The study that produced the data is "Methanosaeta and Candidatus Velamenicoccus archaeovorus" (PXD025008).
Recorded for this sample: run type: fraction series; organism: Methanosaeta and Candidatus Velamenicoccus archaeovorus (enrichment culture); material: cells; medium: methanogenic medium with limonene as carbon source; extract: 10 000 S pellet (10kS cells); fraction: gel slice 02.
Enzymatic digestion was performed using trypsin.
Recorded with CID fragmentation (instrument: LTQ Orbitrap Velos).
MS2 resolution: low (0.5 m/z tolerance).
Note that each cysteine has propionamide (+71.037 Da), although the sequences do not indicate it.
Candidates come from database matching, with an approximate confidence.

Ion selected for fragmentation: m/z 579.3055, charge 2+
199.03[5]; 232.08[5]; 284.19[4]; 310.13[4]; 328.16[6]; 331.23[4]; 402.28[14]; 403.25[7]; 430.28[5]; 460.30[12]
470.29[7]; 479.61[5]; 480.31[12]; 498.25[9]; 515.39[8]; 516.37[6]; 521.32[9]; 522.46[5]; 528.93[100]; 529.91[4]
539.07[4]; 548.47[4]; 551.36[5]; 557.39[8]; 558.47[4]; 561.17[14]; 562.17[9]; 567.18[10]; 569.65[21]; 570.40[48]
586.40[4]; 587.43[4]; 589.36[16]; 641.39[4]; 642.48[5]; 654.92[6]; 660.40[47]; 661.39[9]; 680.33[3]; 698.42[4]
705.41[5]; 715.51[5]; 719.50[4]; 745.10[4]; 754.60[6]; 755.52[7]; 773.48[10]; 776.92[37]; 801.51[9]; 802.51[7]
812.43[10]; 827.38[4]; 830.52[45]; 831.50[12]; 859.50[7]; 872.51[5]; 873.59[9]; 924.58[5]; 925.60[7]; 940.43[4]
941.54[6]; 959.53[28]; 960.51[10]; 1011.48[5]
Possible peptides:
#1 TPEGLAEELAK [99%]
Mods: none
Molecular formula: C50H84N12O19
Monoisotopic mass: 1156.5976 Da
Error: -1.0 ppm
Explained intensity: 60%
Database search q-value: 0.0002
Measured neutral mass: 1156.596 Da
Order not shown by the fragments: none
Ions assigned:
ion	m/z
b(3)-H2O+	310.13
b(3)+	328.16
y(3)+	331.23
y(4)+	460.30
a(5)+	470.29
b(5)-H2O+ or y(9)++	480.31
b(5)+	498.25
y(10)++	528.93
b(6)-H2O+	551.36
prec-H2O++	570.40
y(5)+	589.36
y(6)+	660.40
y(6)+ iso1	661.39
b(7)-H2O+	680.33
b(7)+	698.42
y(7)-H2O+	755.52
y(7)+	773.48
y(8)-H2O+	812.43
b(8)+	827.38
y(8)+	830.52
y(8)+ iso1	831.50
b(9)+	940.43
y(9)-H2O+	941.54
y(9)+	959.53
y(9)+ iso1	960.51
b(10)+	1011.48